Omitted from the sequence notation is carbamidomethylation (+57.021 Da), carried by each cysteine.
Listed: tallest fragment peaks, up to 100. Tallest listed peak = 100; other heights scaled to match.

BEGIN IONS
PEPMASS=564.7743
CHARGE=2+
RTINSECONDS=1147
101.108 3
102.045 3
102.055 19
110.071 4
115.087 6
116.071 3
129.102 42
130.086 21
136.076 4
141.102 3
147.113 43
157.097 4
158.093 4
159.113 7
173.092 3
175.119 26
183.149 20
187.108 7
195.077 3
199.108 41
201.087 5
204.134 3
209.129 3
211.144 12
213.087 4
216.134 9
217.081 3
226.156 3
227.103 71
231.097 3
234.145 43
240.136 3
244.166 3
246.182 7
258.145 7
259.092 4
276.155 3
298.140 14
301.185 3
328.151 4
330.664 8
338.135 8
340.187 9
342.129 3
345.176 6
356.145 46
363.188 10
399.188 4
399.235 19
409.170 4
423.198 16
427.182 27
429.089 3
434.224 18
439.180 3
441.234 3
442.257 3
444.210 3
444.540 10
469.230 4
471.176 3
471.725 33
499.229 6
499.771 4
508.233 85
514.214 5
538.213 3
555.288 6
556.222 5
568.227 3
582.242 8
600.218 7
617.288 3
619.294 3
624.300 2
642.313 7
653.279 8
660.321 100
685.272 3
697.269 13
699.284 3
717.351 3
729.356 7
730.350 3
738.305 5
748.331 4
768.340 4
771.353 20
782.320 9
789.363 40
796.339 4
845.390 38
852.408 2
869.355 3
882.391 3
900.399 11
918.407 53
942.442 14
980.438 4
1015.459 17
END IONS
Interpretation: LPEEPEAESK
Confidence: 99%
Monoisotopic mass: 1127.5346 Da
Explained intensity: 69%
Bonds covered: 8 of 9
Organism: Homo sapiens
Order not fixed by the main ion series: P5-E6
Peak labels: 147.11 is y1; 234.15 is y2; 363.19 is y3; 434.22 is y4; 660.32 is y6; 330.66 is y6 2+; 789.36 is y7; 918.41 is y8; 1015.46 is y9; 508.23 is y9 2+; 211.14 is b2; 340.19 is b3; 469.23 is b4; 129.10 is y1-H2O; 130.09 is y1-NH3; 216.13 is y2-H2O; 345.18 is y3-H2O; 642.31 is y6-H2O; 771.35 is y7-H2O; 900.40 is y8-H2O; 499.23 is y9-H2O 2+; 183.15 is a2; 441.23 is a4; 173.09 is int(EA-CO); 199.11 is int(PE-CO); 201.09 is int(EA); 217.08 is int(ES); 227.10 is int(PE); 231.10 is int(EE-CO); 259.09 is int(EE); 298.14 is int(PEA); 338.14 is int(PEE-H2O); 356.15 is int(PEE); 427.18 is int(EPEA); 514.21 is int(PEAES); 582.24 is int(PEEPE); 653.28 is int(PEEPEA); 101.11 is immonium K; 102.06 is immonium E

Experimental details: The sample was prepared from Homo sapiens. Experimental condition: clinical group: histologically normal; time: adult; material: adrenal gland; extract: basic reversed-phase peptide fractionation; method: basic reversed-phase fractionation, LTQ Orbitrap Velos; fraction: 13. Cleaved with trypsin. For these spectra the fragmentation method was HCD.